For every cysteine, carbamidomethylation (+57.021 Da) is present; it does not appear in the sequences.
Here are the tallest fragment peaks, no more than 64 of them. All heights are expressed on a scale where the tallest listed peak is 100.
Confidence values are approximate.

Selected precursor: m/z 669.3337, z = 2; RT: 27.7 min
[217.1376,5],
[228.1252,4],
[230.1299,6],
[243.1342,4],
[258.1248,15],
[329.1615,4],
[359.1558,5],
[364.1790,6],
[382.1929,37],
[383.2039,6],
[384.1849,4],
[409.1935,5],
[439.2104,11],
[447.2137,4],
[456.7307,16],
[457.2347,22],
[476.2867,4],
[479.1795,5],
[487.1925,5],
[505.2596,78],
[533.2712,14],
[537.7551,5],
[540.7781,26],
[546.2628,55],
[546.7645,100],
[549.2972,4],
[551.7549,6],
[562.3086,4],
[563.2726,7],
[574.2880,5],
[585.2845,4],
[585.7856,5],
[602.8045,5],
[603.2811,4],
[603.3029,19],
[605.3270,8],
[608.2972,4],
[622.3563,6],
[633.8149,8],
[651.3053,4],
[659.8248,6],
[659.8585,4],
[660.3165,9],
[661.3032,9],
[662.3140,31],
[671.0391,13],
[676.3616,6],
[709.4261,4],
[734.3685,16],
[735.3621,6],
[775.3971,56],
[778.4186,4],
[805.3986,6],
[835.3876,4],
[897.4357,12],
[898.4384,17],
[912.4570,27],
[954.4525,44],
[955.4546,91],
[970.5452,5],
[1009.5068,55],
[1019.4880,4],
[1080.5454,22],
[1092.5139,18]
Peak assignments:
* 533.2712 = y4
* 662.3140 = y5
* 775.3971 = y6
* 912.4570 = y7
* 456.7307 = y7^2
* 1009.5068 = y8
* 505.2596 = y8^2
* 1080.5454 = y9
* 540.7781 = y9^2
* 633.8149 = y10^2
* 258.1248 = b2
* 329.1615 = b3
* 563.2726 = b5
* 676.3616 = b6
* 805.3986 = b7
* 230.1299 = a2
* 359.1558 = internal QET
Suggested sequence: AWAPHLEQETR
Estimated probability: 0.99
Explained intensity: 38% | Backbone bonds with an ion: 7 of 10 | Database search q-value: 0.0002 | Source protein: Uncharacterized protein (XAT740_LOCUS24223, A0A814WXI7) | Residues: 327-337 | Precursor neutral mass: 1336.653 Da | Order taken from the database: Q8-R11

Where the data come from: Species of origin: Adineta vaga. Protease for the digest: trypsin. Instrument | timsTOF Pro.